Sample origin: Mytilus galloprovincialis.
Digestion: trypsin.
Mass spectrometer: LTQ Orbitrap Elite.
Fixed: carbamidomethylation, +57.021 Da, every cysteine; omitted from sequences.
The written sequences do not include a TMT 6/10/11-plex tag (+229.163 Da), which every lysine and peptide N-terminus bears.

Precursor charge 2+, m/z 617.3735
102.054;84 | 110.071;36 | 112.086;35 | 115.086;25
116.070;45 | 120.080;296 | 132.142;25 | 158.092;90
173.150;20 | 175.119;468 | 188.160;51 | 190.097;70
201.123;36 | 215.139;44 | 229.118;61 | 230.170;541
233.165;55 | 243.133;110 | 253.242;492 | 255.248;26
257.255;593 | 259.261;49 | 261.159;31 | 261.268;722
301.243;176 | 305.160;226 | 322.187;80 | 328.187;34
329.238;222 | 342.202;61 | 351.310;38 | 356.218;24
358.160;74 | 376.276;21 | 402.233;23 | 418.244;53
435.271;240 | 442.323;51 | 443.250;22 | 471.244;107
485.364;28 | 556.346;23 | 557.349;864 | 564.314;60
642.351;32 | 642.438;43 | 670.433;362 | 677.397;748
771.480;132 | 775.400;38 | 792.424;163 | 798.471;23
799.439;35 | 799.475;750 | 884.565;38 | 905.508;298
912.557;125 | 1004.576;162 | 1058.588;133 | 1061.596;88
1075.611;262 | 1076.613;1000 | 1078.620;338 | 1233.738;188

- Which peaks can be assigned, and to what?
  m/z 175.119: y1 +R
m/z 322.187: y2 +F
m/z 435.271: y3 +L
m/z 564.314: y4 +E
m/z 677.397: y5 +I
m/z 792.424: y6 +D
m/z 905.508: y7 +L
m/z 329.238: b1 +V
m/z 442.323: b2 +L
m/z 557.349: b3 +D
m/z 670.433: b4 +I
m/z 799.475: b5 +E
m/z 912.557: b6 +L
m/z 158.092: y1-NH3
m/z 305.160: y2-NH3
m/z 418.244: y3-NH3
m/z 775.400: y6-NH3
m/z 301.243: a1
m/z 642.438: a4
m/z 771.480: a5
m/z 884.565: a6
m/z 1233.738: parent
m/z 201.123: internal LD-CO
m/z 215.139: internal IE-CO
m/z 229.118: internal LD
m/z 233.165: internal LF-CO
m/z 243.133: internal IE
m/z 261.159: internal LF
m/z 342.202: internal LDI
m/z 356.218: internal IEL
m/z 358.160: internal DIE
m/z 471.244: internal LDIE
m/z 102.054: E immonium
m/z 112.086: R-NH3 immonium
m/z 120.080: F immonium
m/z 230.170: tag ion

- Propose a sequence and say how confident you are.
  VLDIELFR
Chance of being right: 0.99

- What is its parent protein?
  serine--tRNA ligase (MGAL_10B017460, A0A8B6DXE5), residues 2 to 9.

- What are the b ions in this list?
  b1, b2, b3, b4, b5 and b6.

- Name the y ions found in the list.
  y1, y2, y3, y4, y5, y6 and y7.

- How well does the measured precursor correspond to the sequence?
  The m/z calculates to 617.3739, so the error is -0.6 ppm.